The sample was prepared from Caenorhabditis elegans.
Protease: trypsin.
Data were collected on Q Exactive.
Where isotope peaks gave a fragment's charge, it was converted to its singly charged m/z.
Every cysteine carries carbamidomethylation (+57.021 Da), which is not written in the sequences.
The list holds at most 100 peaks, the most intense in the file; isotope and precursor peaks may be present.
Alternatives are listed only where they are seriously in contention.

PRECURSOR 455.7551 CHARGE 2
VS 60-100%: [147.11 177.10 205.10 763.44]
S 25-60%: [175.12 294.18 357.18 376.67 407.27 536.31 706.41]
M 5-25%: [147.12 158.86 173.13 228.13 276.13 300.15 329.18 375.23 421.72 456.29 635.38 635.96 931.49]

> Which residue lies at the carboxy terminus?
Lysine (K).

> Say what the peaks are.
[(147.11, "y1"), (294.18, "y2"), (407.27, "y3"), (536.31, "y4"), (706.41, "y6"), (763.44, "y7"), (205.10, "b2"), (276.13, "b3"), (177.10, "a2"), (228.13, "internal-GAV"), (300.15, "internal-AVE"), (357.18, "internal-GAVE")]

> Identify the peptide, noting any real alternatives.
FGAVELFK
Est. probability: 99%
Alternatives: none in contention

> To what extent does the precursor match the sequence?
The theoretical m/z is 455.7553, which gives an error of -0.4 ppm.

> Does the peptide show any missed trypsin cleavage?
No missed sites.